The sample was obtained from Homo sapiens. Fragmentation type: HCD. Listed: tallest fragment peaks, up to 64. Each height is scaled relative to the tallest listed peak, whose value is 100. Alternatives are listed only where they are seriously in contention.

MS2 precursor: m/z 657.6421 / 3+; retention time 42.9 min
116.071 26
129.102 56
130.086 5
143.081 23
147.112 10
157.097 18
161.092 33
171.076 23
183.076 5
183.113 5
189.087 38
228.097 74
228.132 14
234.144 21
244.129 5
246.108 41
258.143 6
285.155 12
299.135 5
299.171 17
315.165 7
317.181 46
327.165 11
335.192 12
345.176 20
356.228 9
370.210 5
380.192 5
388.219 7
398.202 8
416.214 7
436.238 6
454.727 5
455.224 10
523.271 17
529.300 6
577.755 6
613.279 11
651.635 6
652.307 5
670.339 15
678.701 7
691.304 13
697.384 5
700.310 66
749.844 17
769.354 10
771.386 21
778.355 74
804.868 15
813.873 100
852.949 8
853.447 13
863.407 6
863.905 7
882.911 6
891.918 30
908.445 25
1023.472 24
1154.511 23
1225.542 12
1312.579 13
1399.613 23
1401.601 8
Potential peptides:
1) STGVAGVSSAMDHTFSTTSK - 0.99
Mods: none
Calculated monoisotopic mass: 1969.9051 Da
Backbone bonds with an ion: 18 of 19
From protein: Reticulon-1 (RTN1, Q16799)
Location: 79-98
Precursor neutral mass: 1969.904 Da
Order not fixed by the main ion series: S1-T2
Matched peaks: y1-18 129.102, y1-17 130.086, y1 147.112, internal GV 157.097, a2 161.092, b2-18 171.076, b2 189.087, b3-18 228.097, internal GVA 228.132, y2 234.144, internal GVS 244.129, b3 246.108, internal TGV 258.143, internal GVAG 285.155, internal AGVS 315.165, y3-18 317.181, b4-18 327.165, y3 335.192, b4 345.176, a5 388.219, b5-18 398.202, b5 416.214, y4 436.238, y8^2 454.727, b6-18 455.224, y5 523.271, y10^2 577.755, y11^2 613.279, p-18^3 651.635, y6 670.339, y13-18^2 691.304, y13^2 700.310, y14^2 749.844, y15-18^2 769.354, y7 771.386, y15^2 778.355, y16-18^2 804.868, y16^2 813.873, y17^2 863.407, y17^2 isotope 863.905, y18-18^2 882.911, y18^2 891.918, y8 908.445, y9 1023.472, y10 1154.511, y11 1225.542, y12 1312.579, y13 1399.613